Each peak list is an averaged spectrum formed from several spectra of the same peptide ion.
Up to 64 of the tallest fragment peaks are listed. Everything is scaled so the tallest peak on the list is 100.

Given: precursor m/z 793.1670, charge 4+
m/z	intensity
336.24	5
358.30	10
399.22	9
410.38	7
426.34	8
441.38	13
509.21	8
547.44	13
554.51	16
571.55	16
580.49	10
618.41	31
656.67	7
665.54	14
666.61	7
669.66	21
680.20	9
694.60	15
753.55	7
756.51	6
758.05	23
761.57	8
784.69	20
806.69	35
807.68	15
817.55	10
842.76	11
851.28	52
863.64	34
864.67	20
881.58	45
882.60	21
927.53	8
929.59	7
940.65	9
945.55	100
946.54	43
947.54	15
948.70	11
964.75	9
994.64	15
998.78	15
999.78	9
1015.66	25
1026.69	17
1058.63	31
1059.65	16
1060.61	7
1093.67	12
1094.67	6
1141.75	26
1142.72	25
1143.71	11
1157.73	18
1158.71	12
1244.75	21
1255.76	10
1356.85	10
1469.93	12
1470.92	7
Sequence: LVRPGGLIGYDNTLWNGSVVLPDDAPM(ox)RK, 0.99
Chemical formula: C141H225N39O42S | Calculated monoisotopic mass: 3168.6390 Da | Explained intensity: 55% | Protein match: Caffeoyl-CoA O-methyltransferase 2 (CCOAOMT2, Q9XGD5) | Order not fixed by the main ion series: L1-G6, N16-V19, P22-D24, P26-K29
Peak annotations: [(547.44, "y4"), (571.55, "b11++"), (580.49, "b6"), (618.41, "y5"), (665.54, "a7"), (758.05, "y14++"), (806.69, "b8"), (807.68, "b8 isotope"), (851.28, "y15++"), (863.64, "b9"), (864.67, "b9 isotope"), (927.53, "y8-H2O"), (945.55, "y8"), (946.54, "y8 isotope"), (1026.69, "b10"), (1058.63, "y9"), (1059.65, "y9 isotope"), (1141.75, "b11"), (1157.73, "y10"), (1158.71, "y10 isotope"), (1255.76, "b12"), (1356.85, "b13"), (1469.93, "b14"), (1470.92, "b14 isotope")]

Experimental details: Sample source (organism): Zea mays. Spectra were acquired by HCD fragmentation. Fragments were measured at unit resolution, so match them within 0.5 m/z.